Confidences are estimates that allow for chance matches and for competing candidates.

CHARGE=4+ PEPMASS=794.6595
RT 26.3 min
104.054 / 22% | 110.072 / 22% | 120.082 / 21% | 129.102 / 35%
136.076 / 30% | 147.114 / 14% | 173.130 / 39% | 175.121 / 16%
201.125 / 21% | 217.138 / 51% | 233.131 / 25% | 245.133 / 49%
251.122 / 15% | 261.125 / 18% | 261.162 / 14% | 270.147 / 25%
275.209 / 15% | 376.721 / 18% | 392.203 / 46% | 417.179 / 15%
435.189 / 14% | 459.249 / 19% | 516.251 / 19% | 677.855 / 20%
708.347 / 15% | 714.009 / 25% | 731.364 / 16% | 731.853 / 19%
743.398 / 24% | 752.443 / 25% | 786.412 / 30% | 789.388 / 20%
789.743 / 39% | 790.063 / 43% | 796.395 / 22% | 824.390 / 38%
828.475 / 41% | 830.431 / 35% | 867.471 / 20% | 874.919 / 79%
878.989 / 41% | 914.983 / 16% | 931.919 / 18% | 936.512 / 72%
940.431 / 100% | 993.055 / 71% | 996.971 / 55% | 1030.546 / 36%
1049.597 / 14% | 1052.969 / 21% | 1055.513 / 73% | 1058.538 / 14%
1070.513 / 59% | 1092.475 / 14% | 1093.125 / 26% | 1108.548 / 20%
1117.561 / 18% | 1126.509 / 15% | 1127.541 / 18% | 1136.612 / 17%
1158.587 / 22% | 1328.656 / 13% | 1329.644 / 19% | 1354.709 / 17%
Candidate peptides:
1. ETILVNHSAPFIDHPSTQSGTLSGNIFHR (60%)
2. anything else (40%)
Precursor neutral mass: 3174.609 Da
Fragment annotation: 110.072 = imm(H), 120.082 = imm(F), 175.121 = y1, 459.249 = y3, 743.398 = y6, 830.431 = y7, 1108.548 = b21-NH3^2

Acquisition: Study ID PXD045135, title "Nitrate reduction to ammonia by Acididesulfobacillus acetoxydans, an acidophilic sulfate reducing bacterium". Sample species: Acididesulfobacillus acetoxydans. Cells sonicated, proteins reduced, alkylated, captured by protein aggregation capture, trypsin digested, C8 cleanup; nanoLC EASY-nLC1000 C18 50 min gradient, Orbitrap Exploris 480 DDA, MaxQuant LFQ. Experimental condition: strain: DSM 29876; material: cells; medium: anoxic basal medium with glycerol and yeast extract; time: mid-exponential phase; treatment: nitrate as electron acceptor (20 mM nitrate). Enzyme used for proteolysis: trypsin. Note that the data were acquired on Orbitrap Exploris 480 with HCD fragmentation.